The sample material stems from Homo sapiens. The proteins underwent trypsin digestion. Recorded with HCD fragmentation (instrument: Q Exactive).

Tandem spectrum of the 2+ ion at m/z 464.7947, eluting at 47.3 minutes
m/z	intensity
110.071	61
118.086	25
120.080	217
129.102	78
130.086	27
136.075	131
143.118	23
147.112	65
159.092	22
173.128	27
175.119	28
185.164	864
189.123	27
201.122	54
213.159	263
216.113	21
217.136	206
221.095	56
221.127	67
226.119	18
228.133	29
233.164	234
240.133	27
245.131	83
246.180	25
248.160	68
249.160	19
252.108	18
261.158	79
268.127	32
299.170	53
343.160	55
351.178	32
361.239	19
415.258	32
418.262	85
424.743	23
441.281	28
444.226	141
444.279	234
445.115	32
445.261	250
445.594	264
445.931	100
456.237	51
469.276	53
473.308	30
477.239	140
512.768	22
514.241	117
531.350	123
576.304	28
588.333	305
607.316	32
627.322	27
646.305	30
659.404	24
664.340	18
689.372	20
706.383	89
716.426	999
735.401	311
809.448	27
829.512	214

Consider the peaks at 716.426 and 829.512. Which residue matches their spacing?
The gap comes to 113.086. The residue that fits is leucine or isoleucine (L/I), residue mass 113.084.

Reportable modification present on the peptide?
No modification to report.

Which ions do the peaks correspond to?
{"y1+": 147.11, "y2+": 248.16, "y3+": 361.24, "y4+": 418.26, "y5+": 531.35, "y6+": 659.40, "y7+": 716.43, "y8+": 829.51, "y8++": 415.26, "b2+": 213.16, "y1-H2O+": 129.10, "y1-NH3+": 130.09, "y4-NH3++": 201.12, "a2+": 185.16, "internal LGQ": 299.17}

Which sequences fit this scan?
1. VLGQLGITK | near certain, 99%

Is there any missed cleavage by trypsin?
No missed cleavages.

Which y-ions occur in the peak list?
y1, y2, y3, y4, y5, y6, y7 and y8.

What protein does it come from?
Alpha-1-antitrypsin (SERPINA1, P01009), residues 326 to 334.

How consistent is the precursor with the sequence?
Against the calculated m/z of 464.7949, the error is -0.5 ppm.